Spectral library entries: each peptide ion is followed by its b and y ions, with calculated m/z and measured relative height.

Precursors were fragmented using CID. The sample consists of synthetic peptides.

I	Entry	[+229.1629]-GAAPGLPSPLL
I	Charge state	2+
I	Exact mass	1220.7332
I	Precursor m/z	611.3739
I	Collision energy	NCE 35
     peak_mz           RA          ion
     342.239         22.0         y(3)
     358.229          1.0         b(2)
     429.271         28.0         y(4)
     526.319         77.0         b(4)
     583.340          4.0         b(5)
     639.408          1.0         y(6)
     696.429        100.0         y(7)
     793.477         27.0         b(7)
     880.509         37.0         b(8)
    1090.646          1.0        b(10)
//

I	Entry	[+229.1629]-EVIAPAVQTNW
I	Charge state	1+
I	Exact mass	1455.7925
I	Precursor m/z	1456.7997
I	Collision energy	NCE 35
     peak_mz           RA          ion
     458.281         22.0         b(2)
     548.246          2.0         y(4)
     571.365         53.0         b(3)
     642.402        100.0         b(4)
     647.315          2.0         y(5)
     739.455          8.0         b(5)
     810.492         37.0         b(6)
     815.405         39.0         y(7)
     886.442         24.0         y(8)
     909.561         66.0         b(7)
     999.526          4.0         y(9)
    1037.619         53.0         b(8)
    1098.594          3.0        y(10)
    1138.667         25.0         b(9)
    1252.710         56.0        b(10)
//

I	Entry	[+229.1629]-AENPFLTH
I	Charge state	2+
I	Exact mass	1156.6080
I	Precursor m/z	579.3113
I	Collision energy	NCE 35
     peak_mz           RA          ion
     257.124         36.0         y(2)
     301.207          2.0         b(1)
     307.668          3.0      y(5)^2+
     370.208         11.0         y(3)
     429.211          1.0      y(7)^2+
     430.250          9.0         b(2)
     517.277          2.0         y(4)
     544.293         39.0         b(3)
     614.330         10.0         y(5)
     641.346          3.0         b(4)
     728.373          4.0         y(6)
     788.414         44.0         b(5)
     857.415          2.0         y(7)
     901.498        100.0         b(6)
    1002.546         92.0         b(7)
//

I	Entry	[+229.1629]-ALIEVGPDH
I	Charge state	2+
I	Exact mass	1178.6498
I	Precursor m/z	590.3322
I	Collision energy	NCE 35
     peak_mz           RA          ion
     213.093          2.8      y(4)^2+
     271.104          9.9         y(2)
     301.207         12.7         b(1)
     368.156         35.2         y(3)
     414.291         19.7         b(2)
     425.178         77.4         y(4)
     524.246         63.4         y(5)
     527.375         25.3         b(3)
     653.289          5.6         y(6)
     656.418        100.0         b(4)
     755.486         56.3         b(5)
     766.373          4.2         y(7)
     812.508         39.4         b(6)
     879.457          2.8         y(8)
    1024.588         29.6         b(8)
//

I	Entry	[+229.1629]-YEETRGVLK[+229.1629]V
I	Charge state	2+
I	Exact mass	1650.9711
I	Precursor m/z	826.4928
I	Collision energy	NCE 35
     peak_mz           RA          ion
     393.234         18.4         b(1)
     454.737          4.1      b(5)^2+
     475.344         10.2         y(2)
     501.337         12.2      y(7)^2+
     522.276         18.4         b(2)
     532.782          2.0      b(7)^2+
     565.858         26.5      y(8)^2+
     588.428         10.2         y(3)
     589.324          2.0      b(8)^2+
     630.380          8.2      y(9)^2+
     651.319         44.9         b(3)
     687.497          8.2         y(4)
     744.518         26.5         y(5)
     752.366          6.1         b(4)
     767.953        100.0      b(9)^2+
     900.619          2.0         y(6)
     908.468         14.3         b(5)
     965.489          2.0         b(6)
    1001.667         36.7         y(7)
    1064.557          6.1         b(7)
    1130.709         16.3         y(8)
    1177.641         16.3         b(8)
    1259.752         10.2         y(9)
//

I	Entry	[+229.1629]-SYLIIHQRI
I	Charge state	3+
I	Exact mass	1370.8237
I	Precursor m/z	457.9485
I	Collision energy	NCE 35
     peak_mz           RA          ion
     277.164         39.0      y(4)^2+
     288.203          5.0         y(2)
     317.202          1.0         b(1)
     333.706         23.0      y(5)^2+
     390.248          6.0      y(6)^2+
     416.262         46.0         y(3)
     446.790          1.0      y(7)^2+
     478.792         15.0      b(6)^2+
     480.266         14.0         b(2)
     542.821          4.0      b(7)^2+
     553.320        100.0         y(4)
     593.350         66.0         b(3)
     620.872          2.0      b(8)^2+
     666.405         39.0         y(5)
     706.434         79.0         b(4)
     779.489          4.0         y(6)
     819.518         23.0         b(5)
//

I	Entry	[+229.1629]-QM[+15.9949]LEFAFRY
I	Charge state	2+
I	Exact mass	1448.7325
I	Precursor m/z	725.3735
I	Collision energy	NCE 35
     peak_mz           RA          ion
     278.648          2.0      y(4)^2+
     338.182          5.0         y(2)
     358.229         32.0         b(1)
     416.703          1.0      y(6)^2+
     485.251          6.0         y(3)
     505.264         14.0         b(2)
     546.763          5.0      y(8)^2+
     556.288         11.0         y(4)
     618.348         11.0         b(3)
     634.837         84.0      b(8)^2+
     703.356        100.0         y(5)
     747.391         50.0         b(4)
     832.399         16.0         y(6)
     894.459         22.0         b(5)
     945.483         17.0         y(7)
     965.496         31.0         b(6)
    1092.518         13.0         y(8)
    1112.565         16.0         b(7)
//

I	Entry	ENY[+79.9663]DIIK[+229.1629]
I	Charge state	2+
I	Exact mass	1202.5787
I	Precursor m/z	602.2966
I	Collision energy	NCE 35
     peak_mz           RA          ion
     359.239          3.0      y(4)^2+
     376.276         91.0         y(1)
     487.122          3.0         b(3)
     489.360        100.0         y(2)
     537.775          2.0      y(6)^2+
     715.233         20.0         b(5)
     717.471          5.0         y(4)
     828.318         15.0         b(6)
     960.500          4.0         y(5)
//

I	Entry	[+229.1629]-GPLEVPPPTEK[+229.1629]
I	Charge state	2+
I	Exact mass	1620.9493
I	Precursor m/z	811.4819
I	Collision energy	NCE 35
     peak_mz           RA          ion
     287.192          2.0         b(1)
     376.276          6.0         y(1)
     449.266          2.0      y(6)^2+
     497.328          4.0         b(3)
     505.318          2.0         y(2)
     606.366          1.0         y(3)
     626.371         58.0         b(4)
     703.419         12.0         y(4)
     725.440         62.0         b(5)
     800.472         12.0         y(5)
     822.492          2.0         b(6)
     897.524        100.0         y(6)
     996.593         12.0         y(7)
    1125.635          1.0         y(8)
    1246.688          3.0        b(10)
    1335.772          2.0        y(10)
//

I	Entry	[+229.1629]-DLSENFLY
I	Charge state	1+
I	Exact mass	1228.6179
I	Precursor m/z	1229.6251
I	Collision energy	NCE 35
     peak_mz           RA          ion
     345.197          2.0         b(1)
     458.281          5.0         b(2)
     545.313          6.0         b(3)
     674.356         16.0         b(4)
     772.351          1.0         y(6)
     788.399         33.0         b(5)
     885.435          2.0         y(7)
     935.467         80.0         b(6)
    1048.551        100.0         b(7)
//

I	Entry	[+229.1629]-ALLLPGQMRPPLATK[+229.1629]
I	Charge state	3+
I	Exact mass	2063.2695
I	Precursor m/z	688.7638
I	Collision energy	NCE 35
     peak_mz           RA          ion
     301.207         12.0         b(1)
     376.276          7.0         y(1)
     379.752          2.0      y(5)^2+
     414.291         16.0         b(2)
     428.279         17.0      y(6)^2+
     477.323          6.0         y(2)
     506.329          2.0      y(7)^2+
     527.375         40.0         b(3)
     548.361          7.0         y(3)
     571.849          2.0      y(8)^2+
     605.371         73.0      b(9)^2+
     635.879          7.0      y(9)^2+
     640.460         60.0         b(4)
     661.445          3.0         y(4)
     664.390          7.0     y(10)^2+
     712.916        100.0     y(11)^2+
     758.497          6.0         y(5)
     769.458         40.0     y(12)^2+
     794.534          5.0         b(6)
     826.000         39.0     y(13)^2+
     845.008          3.0     b(14)^2+
     855.550         53.0         y(6)
     882.542         37.0     y(14)^2+
     922.592          3.0         b(7)
    1053.633          3.0         b(8)
    1209.734          2.0         b(9)
    1270.750          2.0         y(9)
    1424.824          7.0        y(11)
    1537.909          1.0        y(12)
//

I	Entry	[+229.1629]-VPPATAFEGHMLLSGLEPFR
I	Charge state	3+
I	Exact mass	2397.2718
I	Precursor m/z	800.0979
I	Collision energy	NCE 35
     peak_mz           RA          ion
     329.239         23.0         b(1)
     403.214          1.0      y(7)^2+
     419.240         32.0         y(3)
     426.291          1.0         b(2)
     548.283         10.0         y(4)
     594.381          4.0         b(4)
     618.832         99.0     b(10)^2+
     650.348         14.0     y(11)^2+
     661.367         15.0         y(5)
     678.858         12.0     y(12)^2+
     684.353         97.0     b(11)^2+
     695.429          8.0         b(5)
     718.388         35.0         y(6)
     740.895        100.0     b(12)^2+
     743.380          7.0     y(13)^2+
     766.466         19.0         b(6)
     805.420         20.0         y(7)
     816.914          3.0     y(14)^2+
     840.953         12.0     b(14)^2+
     852.432          2.0     y(15)^2+
     869.463          9.0     b(15)^2+
     902.956          4.0     y(16)^2+
     913.534         11.0         b(7)
     918.504         55.0         y(8)
     926.005         12.0     b(16)^2+
     938.475          3.0     y(17)^2+
     987.001          3.0     y(18)^2+
     990.527         48.0     b(17)^2+
    1031.588         69.0         y(9)
    1035.527         99.0     y(19)^2+
    1039.053          3.0     b(18)^2+
    1042.577         27.0         b(8)
    1099.599         37.0         b(9)
    1112.587          4.0     b(19)^2+
    1162.629         33.0        y(10)
    1236.657          2.0        b(10)
    1299.688          6.0        y(11)
    1356.709          8.0        y(12)
    1485.752          2.0        y(13)
    1632.820          1.0        y(14)
//

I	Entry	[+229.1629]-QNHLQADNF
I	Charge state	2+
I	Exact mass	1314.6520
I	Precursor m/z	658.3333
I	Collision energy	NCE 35
     peak_mz           RA          ion
     280.129          5.0         y(2)
     358.229          4.0         b(1)
     361.711         11.0      b(4)^2+
     395.156          3.0         y(3)
     422.701          1.0      y(7)^2+
     425.740         58.0      b(5)^2+
     461.259         40.0      b(6)^2+
     466.193          7.0         y(4)
     472.272         10.0         b(2)
     479.723          1.0      y(8)^2+
     518.772        100.0      b(7)^2+
     575.794         64.0      b(8)^2+
     594.252         20.0         y(5)
     609.331         55.0         b(3)
     707.336          6.0         y(6)
     722.415         48.0         b(4)
     844.395          4.0         y(7)
     850.473         39.0         b(5)
     921.510          6.0         b(6)
     958.438          3.0         y(8)
    1036.537          9.0         b(7)
//